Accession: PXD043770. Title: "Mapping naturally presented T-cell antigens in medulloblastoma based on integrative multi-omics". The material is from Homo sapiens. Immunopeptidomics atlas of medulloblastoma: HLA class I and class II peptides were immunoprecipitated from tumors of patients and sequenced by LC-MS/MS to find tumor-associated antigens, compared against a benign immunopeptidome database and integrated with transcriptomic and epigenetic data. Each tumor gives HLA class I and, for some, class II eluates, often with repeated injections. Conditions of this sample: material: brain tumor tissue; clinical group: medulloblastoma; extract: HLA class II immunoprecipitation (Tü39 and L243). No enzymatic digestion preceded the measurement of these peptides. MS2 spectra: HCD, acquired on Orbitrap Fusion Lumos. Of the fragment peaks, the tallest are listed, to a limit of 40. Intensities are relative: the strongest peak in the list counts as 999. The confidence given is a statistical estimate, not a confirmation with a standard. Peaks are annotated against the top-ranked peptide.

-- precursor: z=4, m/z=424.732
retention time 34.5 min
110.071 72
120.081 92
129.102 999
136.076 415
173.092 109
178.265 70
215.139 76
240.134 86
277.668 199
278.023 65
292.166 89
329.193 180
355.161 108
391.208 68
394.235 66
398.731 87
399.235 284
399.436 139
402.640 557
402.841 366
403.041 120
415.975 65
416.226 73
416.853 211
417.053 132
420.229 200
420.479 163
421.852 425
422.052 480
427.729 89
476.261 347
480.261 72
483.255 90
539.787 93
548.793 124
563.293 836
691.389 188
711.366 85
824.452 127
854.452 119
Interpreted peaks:
173.092	y2
329.193	y3
476.261	y4
563.293	y5
691.389	y6
854.452	y7
427.729	y7++
548.793	y9++
480.261	y12+++
539.787	y9-H2O++
240.134	b2-H2O
355.161	b3-H2O
483.255	b4-H2O
711.366	b6-H2O
824.452	b7-H2O
420.229	precursor-H2O++++
420.479	precursor-NH3++++
292.166	YK internal
391.208	SFR internal
120.081	immonium F
136.076	immonium Y
Assignment: EKDKVEIYKSFRPG, confident
Mods: none
Elemental formula: C77H122N20O23
Monoisotopic mass: 1694.8992 Da
Share of listed intensity explained: 45%
Cleavages seen: 8 of 13
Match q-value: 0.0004
Source protein: Exosome complex component CSL4 (EXOSC1, Q9Y3B2)
Location: 112-125
Residues whose order the peaks leave open: E1-K2, D3-V5, E6-I7, P13-G14